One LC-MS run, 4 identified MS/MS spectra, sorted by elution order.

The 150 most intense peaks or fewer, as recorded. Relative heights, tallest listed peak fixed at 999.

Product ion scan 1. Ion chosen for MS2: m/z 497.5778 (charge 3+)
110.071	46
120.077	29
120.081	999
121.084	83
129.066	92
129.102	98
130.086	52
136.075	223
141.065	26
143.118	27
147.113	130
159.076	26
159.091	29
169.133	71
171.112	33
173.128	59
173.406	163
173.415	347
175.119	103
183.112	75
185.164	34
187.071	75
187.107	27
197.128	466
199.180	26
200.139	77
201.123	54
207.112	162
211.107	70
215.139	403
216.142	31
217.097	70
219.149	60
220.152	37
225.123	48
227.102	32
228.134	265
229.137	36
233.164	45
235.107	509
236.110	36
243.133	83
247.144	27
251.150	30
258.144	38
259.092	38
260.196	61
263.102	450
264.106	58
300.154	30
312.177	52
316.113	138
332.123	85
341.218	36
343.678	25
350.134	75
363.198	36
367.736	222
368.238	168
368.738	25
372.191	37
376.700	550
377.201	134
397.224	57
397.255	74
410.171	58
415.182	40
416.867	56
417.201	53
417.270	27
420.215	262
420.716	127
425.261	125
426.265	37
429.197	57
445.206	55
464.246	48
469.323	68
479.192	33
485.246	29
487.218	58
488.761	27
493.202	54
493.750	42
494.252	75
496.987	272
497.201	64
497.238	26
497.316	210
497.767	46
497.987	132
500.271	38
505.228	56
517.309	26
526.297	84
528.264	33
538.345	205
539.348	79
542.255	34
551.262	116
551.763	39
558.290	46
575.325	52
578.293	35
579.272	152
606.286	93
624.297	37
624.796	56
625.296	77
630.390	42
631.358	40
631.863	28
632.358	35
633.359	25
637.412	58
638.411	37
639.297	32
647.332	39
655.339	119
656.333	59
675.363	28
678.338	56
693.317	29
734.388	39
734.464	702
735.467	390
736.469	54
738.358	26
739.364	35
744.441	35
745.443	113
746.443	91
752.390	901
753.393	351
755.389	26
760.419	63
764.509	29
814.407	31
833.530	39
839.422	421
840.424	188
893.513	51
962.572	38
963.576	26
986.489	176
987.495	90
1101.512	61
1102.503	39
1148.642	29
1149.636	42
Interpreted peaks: 147.11 is y1; 260.20 is y2; 397.26 is y3; 526.30 is y4; 655.34 is y5; 752.39 is y6; 376.70 is y6^2+; 839.42 is y7; 420.22 is y7^2+; 986.49 is y8; 493.75 is y8^2+; 1101.51 is y9; 551.26 is y9^2+; 624.80 is y10^2+; 416.87 is y10^3+; 243.13 is b2; 505.23 is b4; 129.10 is y1-H2O; 130.09 is y1-NH3; 734.39 is y6-H2O; 542.26 is y9-H2O^2+; 225.12 is b2-H2O; 372.19 is b3-H2O; 487.22 is b4-H2O; 215.14 is a2; 332.12 is internal DFS-H2O; 350.13 is internal DFS; 410.17 is internal FDF; 493.20 is internal PEEH; 497.20 is internal FDFS; 606.29 is internal PEEHL; 110.07 is imm H; 120.08 is imm F; 121.08 is imm F 13C; 216.14 is a2 13C; 377.20 is y6^2+ 13C; 417.20 is y10^3+ 13C; 420.72 is y7^2+ 13C; 551.76 is y9^2+ 13C; 625.30 is y10^2+ 13C; 753.39 is y6 13C; 840.42 is y7 13C; 987.50 is y8 13C
Possible sequences:
#1 EIFDFSPEEHLK, 0.99
Error: +1.8 ppm
Order not shown by the fragments: E1-I2

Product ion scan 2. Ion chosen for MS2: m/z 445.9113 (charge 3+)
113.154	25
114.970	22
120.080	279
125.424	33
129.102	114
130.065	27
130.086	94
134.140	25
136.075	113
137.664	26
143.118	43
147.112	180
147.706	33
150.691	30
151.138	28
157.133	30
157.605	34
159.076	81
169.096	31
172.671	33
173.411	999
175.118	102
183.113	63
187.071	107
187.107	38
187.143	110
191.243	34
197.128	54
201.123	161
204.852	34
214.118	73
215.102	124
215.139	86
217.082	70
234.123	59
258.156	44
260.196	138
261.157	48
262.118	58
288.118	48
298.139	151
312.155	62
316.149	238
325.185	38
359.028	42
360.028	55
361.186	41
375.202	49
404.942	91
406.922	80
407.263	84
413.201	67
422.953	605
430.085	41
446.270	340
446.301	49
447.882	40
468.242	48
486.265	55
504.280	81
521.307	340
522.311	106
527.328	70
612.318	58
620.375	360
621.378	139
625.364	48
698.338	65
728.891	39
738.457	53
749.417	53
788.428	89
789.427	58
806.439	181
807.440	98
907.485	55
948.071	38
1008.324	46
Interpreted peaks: 147.11 is y1; 260.20 is y2; 407.26 is y3; 521.31 is y4; 261.16 is y4^2+; 620.38 is y5; 749.42 is y6; 806.44 is y7; 907.49 is y8; 215.10 is b2; 316.15 is b3; 129.10 is y1-H2O; 130.09 is y1-NH3; 504.28 is y4-NH3; 788.43 is y7-H2O; 298.14 is b3-H2O; 698.34 is b7-H2O; 187.11 is a2; 288.12 is internal TGE; 361.19 is internal VNF; 375.20 is internal NFL; 120.08 is imm F; 522.31 is y4 13C; 621.38 is y5 13C; 789.43 is y7-H2O 13C; 807.44 is y7 13C
Possible sequences:
#1 VDTLTGEVNFLK, 0.99
Error: +2.9 ppm
Order not shown by the fragments: V1-D2

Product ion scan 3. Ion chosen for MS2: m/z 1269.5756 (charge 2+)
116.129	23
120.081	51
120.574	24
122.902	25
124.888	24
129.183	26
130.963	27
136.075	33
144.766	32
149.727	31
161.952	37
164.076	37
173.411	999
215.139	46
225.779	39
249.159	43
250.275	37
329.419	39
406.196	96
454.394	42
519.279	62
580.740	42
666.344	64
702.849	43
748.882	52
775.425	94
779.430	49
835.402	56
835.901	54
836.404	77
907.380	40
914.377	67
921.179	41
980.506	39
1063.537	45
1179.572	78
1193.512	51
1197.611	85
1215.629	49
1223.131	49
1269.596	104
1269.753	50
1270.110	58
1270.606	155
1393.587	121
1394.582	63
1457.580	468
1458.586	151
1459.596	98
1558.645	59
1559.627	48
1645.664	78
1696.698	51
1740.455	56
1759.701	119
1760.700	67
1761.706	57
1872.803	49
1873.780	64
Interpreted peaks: 914.38 is y10; 1457.58 is y17; 1558.65 is y18; 1645.66 is y19; 1759.70 is y20; 1872.80 is y21; 406.20 is b3; 519.28 is b4; 666.34 is b5; 779.43 is b6; 980.51 is b8; 1393.59 is y17-CH4SO; 1063.54 is b9-H2O; 249.16 is a2; 120.08 is imm F; 136.08 is imm Y; 1394.58 is y17-CH4SO 13C; 1458.59 is y17 13C; 1459.60 is y17 13C2; 1760.70 is y20 13C; 1761.71 is y20 13C2
Possible sequences:
#1 YIELFLNSTPGGGSGMGGSGM(+15.99)GGYGR, 0.85
#2 none of these, 0.15
Error: +2.0 ppm
Order not shown by the fragments: Y1-E3, P10-M16, G17-R26

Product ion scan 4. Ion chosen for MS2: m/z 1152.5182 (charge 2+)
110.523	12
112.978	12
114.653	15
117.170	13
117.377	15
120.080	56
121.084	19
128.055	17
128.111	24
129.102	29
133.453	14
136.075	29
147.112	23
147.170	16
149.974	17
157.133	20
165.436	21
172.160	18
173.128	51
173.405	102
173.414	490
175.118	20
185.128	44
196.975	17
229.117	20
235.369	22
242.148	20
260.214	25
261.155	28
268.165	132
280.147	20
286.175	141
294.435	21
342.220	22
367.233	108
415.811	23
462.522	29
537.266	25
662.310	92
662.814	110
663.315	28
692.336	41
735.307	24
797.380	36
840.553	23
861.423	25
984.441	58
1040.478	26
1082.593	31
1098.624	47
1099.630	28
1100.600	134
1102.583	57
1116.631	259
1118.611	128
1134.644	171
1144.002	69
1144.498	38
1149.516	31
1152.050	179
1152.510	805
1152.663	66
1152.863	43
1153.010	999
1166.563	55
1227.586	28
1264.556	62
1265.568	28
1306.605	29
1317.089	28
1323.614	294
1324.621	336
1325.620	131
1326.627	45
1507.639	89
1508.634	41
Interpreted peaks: 147.11 is y1; 261.16 is y2; 537.27 is y4; 797.38 is y6; 1040.48 is y8; 692.34 is b6; 1149.52 is b9; 1264.56 is b10; 1507.64 is b12; 129.10 is y1-H2O; 984.44 is b8-H2O; 1144.00 is precursor-NH3^2+; 1152.51 is precursor^2+; 120.08 is imm F; 136.08 is imm Y; 1144.50 is precursor-NH3^2+ 13C; 1153.01 is precursor^2+ 13C; 1265.57 is b10 13C; 1508.63 is b12 13C
Possible sequences:
#1 SGYRIDFYFDENPYFENK, 0.90
Error: +2.1 ppm
Order not shown by the fragments: S1-D6, F7-F9, E11-N12, P13-Y14, F15-E16

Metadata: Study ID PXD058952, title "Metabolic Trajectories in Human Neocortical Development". The biological source of the sample is Homo sapiens. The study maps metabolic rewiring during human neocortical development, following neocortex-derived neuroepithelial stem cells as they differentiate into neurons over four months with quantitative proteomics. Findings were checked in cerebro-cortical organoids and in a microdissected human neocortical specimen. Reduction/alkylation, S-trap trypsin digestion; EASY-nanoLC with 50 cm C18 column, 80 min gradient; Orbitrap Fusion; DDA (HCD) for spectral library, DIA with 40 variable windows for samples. Digested with trypsin. These are HCD spectra acquired on Orbitrap Fusion.